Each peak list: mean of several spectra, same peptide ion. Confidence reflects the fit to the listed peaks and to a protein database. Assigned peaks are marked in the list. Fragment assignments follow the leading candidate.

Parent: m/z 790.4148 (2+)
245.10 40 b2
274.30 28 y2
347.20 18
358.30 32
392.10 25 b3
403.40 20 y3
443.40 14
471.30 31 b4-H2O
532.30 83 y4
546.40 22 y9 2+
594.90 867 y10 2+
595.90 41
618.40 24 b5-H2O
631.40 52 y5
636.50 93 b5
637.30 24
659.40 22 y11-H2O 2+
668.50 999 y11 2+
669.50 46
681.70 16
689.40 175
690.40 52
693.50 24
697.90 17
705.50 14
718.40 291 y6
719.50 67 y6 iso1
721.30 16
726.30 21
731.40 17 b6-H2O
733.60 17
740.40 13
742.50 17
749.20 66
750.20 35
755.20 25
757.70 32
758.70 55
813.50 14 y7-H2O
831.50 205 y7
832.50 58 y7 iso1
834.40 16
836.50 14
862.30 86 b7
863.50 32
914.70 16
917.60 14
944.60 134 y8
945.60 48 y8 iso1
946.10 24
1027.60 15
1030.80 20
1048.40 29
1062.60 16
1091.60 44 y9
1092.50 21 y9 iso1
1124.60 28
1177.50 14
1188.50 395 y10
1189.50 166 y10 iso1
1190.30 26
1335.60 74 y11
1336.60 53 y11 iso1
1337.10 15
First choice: IMFPM[Oxidation]IISVEEVR [confident]
Mods: oxidation on M5
Monoisotopic mass: 1578.8150 Da
Matched intensity: 79%
Bonds covered: 10 of 12
Protein: Phosphoenolpyruvate-protein phosphotransferase (ptsI, P08839)
Protein positions: 388-400

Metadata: Material from Escherichia coli was analysed. Acquired with CID fragmentation. Fragments were measured at unit resolution, so match them within 0.5 m/z.